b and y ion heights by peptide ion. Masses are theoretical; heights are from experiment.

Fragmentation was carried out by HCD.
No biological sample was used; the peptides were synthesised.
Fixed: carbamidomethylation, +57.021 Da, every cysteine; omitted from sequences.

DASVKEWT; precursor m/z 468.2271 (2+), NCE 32
{120.066, 100%} (y1)
{187.071, 85%} (b2)
{274.103, 26%} (b3)
{306.145, 15%} (y2)
{373.172, 8%} (b4)
{435.187, 4%} (y3)
{501.267, 8%} (b5)
{563.282, 62%} (y4)
{630.309, 62%} (b6)
{662.351, 20%} (y5)
{749.383, 34%} (y6)
{816.389, 7%} (b7)

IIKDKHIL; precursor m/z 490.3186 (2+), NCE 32
{132.102, 3%} (y1)
{227.175, 18%} (b2)
{245.186, 13%} (y2)
{368.229, 17%} (b6++)
{377.235, 30%} (y6++)
{382.245, 28%} (y3)
{424.771, 15%} (b7++)
{433.777, 44%} (y7++)
{470.297, 8%} (b4)
{510.340, 17%} (y4)
{598.392, 6%} (b5)
{625.367, 27%} (y5)
{735.451, 32%} (b6)
{753.462, 100%} (y6)
{848.535, 4%} (b7)
{866.546, 22%} (y7)

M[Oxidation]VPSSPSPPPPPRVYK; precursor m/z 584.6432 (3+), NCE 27
{247.111, 16%} (b2)
{428.756, 6%} (y7++)
{477.282, 7%} (y8++)
{518.228, 2%} (b5)
{525.808, 38%} (y9++)
{617.851, 7%} (y11++)
{661.367, 7%} (y12++)
{662.398, 2%} (y5)
{702.313, 5%} (b7)
{704.883, 3%} (y13++)
{753.409, 100%} (y14++)
{759.451, 5%} (y6)
{856.504, 16%} (y7)
{953.557, 14%} (y8)
{1050.609, 8%} (y9)
{1234.694, 2%} (y11)

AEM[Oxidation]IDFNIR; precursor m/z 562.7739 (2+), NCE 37
{175.119, 26%} (y1)
{201.087, 38%} (b2)
{288.203, 10%} (y2)
{348.122, 20%} (b3)
{402.246, 15%} (y3)
{549.314, 89%} (y4)
{664.341, 100%} (y5)
{777.425, 68%} (y6)
{924.461, 8%} (y7)

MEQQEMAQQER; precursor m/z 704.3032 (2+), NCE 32
{175.119, 35%} (y1)
{261.090, 50%} (b2)
{304.162, 25%} (y2)
{389.149, 35%} (b3)
{432.220, 43%} (y3)
{517.208, 12%} (b4)
{560.279, 47%} (y4)
{631.316, 92%} (y5)
{646.250, 15%} (b5)
{762.356, 97%} (y6)
{891.399, 100%} (y7)
{1019.457, 92%} (y8)
{1147.516, 40%} (y9)

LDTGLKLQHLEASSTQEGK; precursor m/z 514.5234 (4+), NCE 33
{147.113, 75%} (y1)
{204.134, 100%} (y2)
{229.118, 74%} (b2)
{281.645, 14%} (y5++)
{333.177, 82%} (y3)
{387.187, 15%} (b4)
{461.235, 71%} (y4)
{503.788, 74%} (b9++)
{560.330, 38%} (b10++)
{562.283, 92%} (y5)
{575.976, 17%} (y16+++)
{593.789, 17%} (y11++)
{609.658, 67%} (y17+++)
{624.851, 71%} (b11++)
{628.366, 11%} (b6)
{636.994, 11%} (b18+++)
{648.001, 59%} (y18+++)
{649.315, 86%} (y6)
{660.370, 64%} (b12++)
{703.886, 29%} (b13++)
{714.360, 18%} (y13++)
{736.347, 75%} (y7)
{807.384, 81%} (y8)
{863.460, 23%} (y16++)
{869.509, 17%} (b8)
{936.427, 72%} (y9)
{1006.568, 19%} (b9)
{1049.511, 14%} (y10)

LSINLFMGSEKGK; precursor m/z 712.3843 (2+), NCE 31
{147.113, 5%} (y1)
{201.123, 27%} (b2)
{204.134, 15%} (y2)
{314.207, 4%} (b3)
{332.229, 17%} (y3)
{428.250, 25%} (b4)
{442.221, 2%} (y8++)
{461.272, 5%} (y4)
{498.763, 1%} (y9++)
{541.334, 8%} (b5)
{548.304, 7%} (y5)
{555.784, 12%} (y10++)
{605.325, 42%} (y6)
{612.326, 17%} (y11++)
{655.842, 15%} (y12++)
{688.403, 2%} (b6)
{736.366, 59%} (y7)
{883.434, 100%} (y8)
{996.518, 36%} (y9)
{1092.539, 3%} (b10)
{1110.561, 54%} (y10)
{1223.645, 9%} (y11)
{1310.677, 7%} (y12)

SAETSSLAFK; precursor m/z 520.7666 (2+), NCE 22
{147.113, 8%} (y1)
{159.076, 76%} (b2)
{288.119, 29%} (b3)
{294.181, 13%} (y2)
{326.687, 2%} (y6++)
{365.218, 17%} (y3)
{389.167, 13%} (b4)
{441.732, 24%} (y8++)
{476.199, 2%} (b5)
{477.251, 6%} (y9++)
{478.302, 6%} (y4)
{565.334, 16%} (y5)
{652.366, 42%} (y6)
{676.315, 1%} (b7)
{747.352, 3%} (b8)
{753.414, 84%} (y7)
{882.457, 100%} (y8)
{894.420, 1%} (b9)
{953.494, 3%} (y9)

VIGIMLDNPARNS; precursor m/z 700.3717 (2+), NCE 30
{213.160, 45%} (b2)
{220.093, 4%} (y2)
{270.181, 79%} (b3)
{376.194, 7%} (y3)
{383.265, 18%} (b4)
{447.231, 3%} (y4)
{509.243, 4%} (y9++)
{514.306, 10%} (b5)
{544.284, 37%} (y5)
{565.785, 1%} (y10++)
{590.829, 1%} (b11++)
{627.390, 2%} (b6)
{650.838, 1%} (y12++)
{658.327, 48%} (y6)
{742.417, 1%} (b7)
{773.354, 50%} (y7)
{886.438, 54%} (y8)
{1017.478, 100%} (y9)
{1130.562, 8%} (y10)
{1180.651, 3%} (b11)
{1187.584, 92%} (y11)
{1300.668, 3%} (y12)

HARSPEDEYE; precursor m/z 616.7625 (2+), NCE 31
{148.060, 18%} (y1)
{209.103, 7%} (b2)
{311.124, 30%} (y2)
{339.670, 5%} (b6++)
{365.204, 4%} (b3)
{397.183, 45%} (b7++)
{452.236, 3%} (b4)
{461.704, 100%} (b8++)
{543.236, 43%} (b9++)
{678.332, 6%} (b6)
{781.289, 2%} (y6)
{793.359, 25%} (b7)
{922.401, 55%} (b8)
{1024.422, 7%} (y8)
{1085.465, 7%} (b9)
{1095.459, 13%} (y9)

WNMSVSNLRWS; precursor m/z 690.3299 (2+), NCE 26
{106.050, 4%} (y1)
{292.129, 14%} (y2)
{301.130, 95%} (b2)
{432.170, 22%} (b3)
{448.230, 23%} (y3)
{519.202, 9%} (b4)
{540.269, 10%} (y9++)
{544.769, 7%} (b9++)
{561.314, 12%} (y4)
{597.290, 4%} (y10++)
{618.270, 7%} (b5)
{637.809, 12%} (b10++)
{675.357, 21%} (y5)
{762.389, 99%} (y6)
{861.458, 51%} (y7)
{948.490, 87%} (y8)
{1079.530, 100%} (y9)
{1088.531, 12%} (b9)
{1193.573, 24%} (y10)

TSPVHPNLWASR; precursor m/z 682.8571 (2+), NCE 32
{175.119, 3%} (y1)
{189.087, 3%} (b2)
{286.140, 2%} (b3)
{333.188, 2%} (y3)
{385.208, 3%} (b4)
{422.227, 4%} (y7++)
{490.757, 31%} (y8++)
{519.267, 3%} (y4)
{522.267, 9%} (b5)
{540.291, 1%} (y9++)
{588.817, 38%} (y10++)
{632.333, 9%} (y11++)
{746.394, 5%} (y6)
{843.447, 100%} (y7)
{980.506, 22%} (y8)
{1079.574, 5%} (y9)
{1176.627, 7%} (y10)